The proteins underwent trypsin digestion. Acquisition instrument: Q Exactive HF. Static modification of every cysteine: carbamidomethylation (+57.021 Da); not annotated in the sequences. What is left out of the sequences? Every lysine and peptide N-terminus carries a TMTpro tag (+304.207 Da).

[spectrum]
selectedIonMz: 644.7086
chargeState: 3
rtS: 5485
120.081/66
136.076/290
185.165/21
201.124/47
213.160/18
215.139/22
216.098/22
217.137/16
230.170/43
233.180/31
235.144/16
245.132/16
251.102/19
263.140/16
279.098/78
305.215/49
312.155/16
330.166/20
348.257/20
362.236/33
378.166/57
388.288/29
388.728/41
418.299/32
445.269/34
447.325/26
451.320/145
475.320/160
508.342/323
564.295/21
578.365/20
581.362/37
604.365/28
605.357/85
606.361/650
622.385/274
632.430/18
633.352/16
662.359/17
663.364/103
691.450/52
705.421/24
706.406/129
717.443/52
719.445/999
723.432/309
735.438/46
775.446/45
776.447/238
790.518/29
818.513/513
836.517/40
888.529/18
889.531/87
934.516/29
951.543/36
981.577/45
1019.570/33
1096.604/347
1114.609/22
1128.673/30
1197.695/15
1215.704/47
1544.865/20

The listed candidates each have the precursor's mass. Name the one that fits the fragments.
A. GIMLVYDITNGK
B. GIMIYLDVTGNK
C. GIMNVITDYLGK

GIMLVYDITNGK, labeled A. b and y ions matched: 14 for A, 7 for B and 5 for C.

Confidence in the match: 99%
Marked peaks: 451.320: y1, 508.342: y2, 622.385: y3, 723.432: y4, 836.517: y5, 951.543: y6, 1114.609: y7, 362.236: b1, 475.320: b2, 606.361: b3, 719.445: b4, 818.513: b5, 981.577: b6, 1096.604: b7, 605.357: y3-NH3, 705.421: y4-H2O, 706.406: y4-NH3, 934.516: y6-NH3, 447.325: a2, 578.365: a3, 691.450: a4, 790.518: a5, 185.165: internal-LV-CO, 213.160: internal-LV, 215.139: internal-IT, 216.098: internal-TN, 217.137: internal-IM-CO, 235.144: internal-VY-CO, 245.132: internal-IM, 251.102: internal-YD-CO, 263.140: internal-VY, 279.098: internal-YD, 312.155: internal-DIT-H2O, 330.166: internal-DIT, 378.166: internal-VYD, 136.076: imm. Y, 305.215: tag ion